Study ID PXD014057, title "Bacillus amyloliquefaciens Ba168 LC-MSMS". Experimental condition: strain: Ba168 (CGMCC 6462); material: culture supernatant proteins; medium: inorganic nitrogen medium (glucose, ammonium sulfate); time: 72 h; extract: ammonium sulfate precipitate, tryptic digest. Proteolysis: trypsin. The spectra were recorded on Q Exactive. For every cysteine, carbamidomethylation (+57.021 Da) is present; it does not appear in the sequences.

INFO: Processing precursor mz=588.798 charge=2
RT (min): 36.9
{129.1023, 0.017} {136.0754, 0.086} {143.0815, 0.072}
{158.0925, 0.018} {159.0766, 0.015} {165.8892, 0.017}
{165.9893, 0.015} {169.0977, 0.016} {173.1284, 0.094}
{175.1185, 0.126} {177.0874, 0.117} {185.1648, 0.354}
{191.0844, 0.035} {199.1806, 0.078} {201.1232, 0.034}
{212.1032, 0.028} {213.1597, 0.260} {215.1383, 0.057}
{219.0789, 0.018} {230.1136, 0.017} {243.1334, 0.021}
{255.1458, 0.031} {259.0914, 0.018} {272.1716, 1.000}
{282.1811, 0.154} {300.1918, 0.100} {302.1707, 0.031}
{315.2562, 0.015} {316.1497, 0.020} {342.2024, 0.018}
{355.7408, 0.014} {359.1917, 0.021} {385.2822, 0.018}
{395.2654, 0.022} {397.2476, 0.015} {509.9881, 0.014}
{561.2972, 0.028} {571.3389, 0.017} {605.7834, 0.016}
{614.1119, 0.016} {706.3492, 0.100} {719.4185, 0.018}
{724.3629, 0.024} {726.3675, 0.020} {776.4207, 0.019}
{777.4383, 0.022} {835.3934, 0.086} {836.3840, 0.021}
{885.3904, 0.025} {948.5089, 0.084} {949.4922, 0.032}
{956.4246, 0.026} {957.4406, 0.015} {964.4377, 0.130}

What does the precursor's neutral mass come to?
Multiplying (m/z − 1.00728) by 2 gives a neutral mass of 1175.581 Da.

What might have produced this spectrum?
1) VLEEGYVDPR	98%

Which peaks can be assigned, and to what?
y1+ 175.1185; y2+ 272.1716; y6+ 706.3492; y7+ 835.3934; y8+ 964.4377; b2+ 213.1597; b3+ 342.2024; y1-NH3+ 158.0925; y2-NH3+ 255.1458; a2+ 185.1648; int(LE-CO) 215.1383; int(LE) 243.1334; int(EE) 259.0914; imm. Y 136.0754

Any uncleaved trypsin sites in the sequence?
None were missed.

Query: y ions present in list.
y1, y2, y6, y7 and y8.

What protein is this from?
MOSC domain-containing protein (BKP66_18240, A0AAP7N493), residues 151 to 160; it is shared, with other genes numbering 1.

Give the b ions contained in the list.
b2 and b3.